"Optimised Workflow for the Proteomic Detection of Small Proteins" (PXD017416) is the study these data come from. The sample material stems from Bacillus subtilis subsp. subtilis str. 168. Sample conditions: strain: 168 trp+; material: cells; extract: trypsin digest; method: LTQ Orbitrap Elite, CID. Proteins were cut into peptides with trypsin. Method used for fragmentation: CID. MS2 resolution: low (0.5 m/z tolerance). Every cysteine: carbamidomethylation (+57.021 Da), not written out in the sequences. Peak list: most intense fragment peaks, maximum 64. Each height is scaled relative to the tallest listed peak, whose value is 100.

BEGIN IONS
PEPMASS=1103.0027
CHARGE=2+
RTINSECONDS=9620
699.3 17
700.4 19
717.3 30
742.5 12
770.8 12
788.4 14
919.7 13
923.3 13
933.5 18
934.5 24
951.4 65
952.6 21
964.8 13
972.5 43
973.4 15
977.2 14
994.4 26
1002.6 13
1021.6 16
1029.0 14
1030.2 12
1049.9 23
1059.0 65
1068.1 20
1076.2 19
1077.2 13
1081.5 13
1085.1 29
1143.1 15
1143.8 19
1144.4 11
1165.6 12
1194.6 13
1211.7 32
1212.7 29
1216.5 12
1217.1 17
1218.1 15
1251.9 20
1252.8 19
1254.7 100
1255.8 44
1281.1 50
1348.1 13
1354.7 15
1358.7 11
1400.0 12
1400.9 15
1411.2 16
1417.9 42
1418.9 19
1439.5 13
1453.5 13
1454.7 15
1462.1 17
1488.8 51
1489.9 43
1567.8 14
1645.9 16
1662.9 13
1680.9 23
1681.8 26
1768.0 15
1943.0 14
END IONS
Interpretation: SNDEN[Deamidated]GVAYFIDQLLSGQYA, 0.70; or SN[Deamidated]DENGVAYFIDQLLSGQYA, 0.10
These differ only in where the modification sits.
Protein match: 5-amino-6-(5-phospho-D-ribitylamino)uracil phosphatase YwtE (ywtE, P96741)
Species: Bacillus subtilis
Neutral mass: 2203.991 Da
Peak annotations, assuming the first: 994.4 y9 | 1254.7 y11 +FI | 1417.9 y12 +Y | 1488.8 y13 +A | 717.3 b7 | 788.4 b8 +A | 951.4 b9 +Y | 1211.7 b11 +FI | 1454.7 b13 +DQ | 1567.8 b14 +L | 1680.9 b15 +L | 1768.0 b16 +S | 699.3 b7-H2O | 700.4 b7-NH3 | 933.5 b9-H2O | 934.5 b9-NH3 | 1081.5 b10-NH3 | 1194.6 b11-NH3 | 1662.9 b15-H2O | 952.6 b9 isotope | 1212.7 b11 isotope | 1255.8 y11 isotope | 1418.9 y12 isotope | 1489.9 y13 isotope | 1681.8 b15 isotope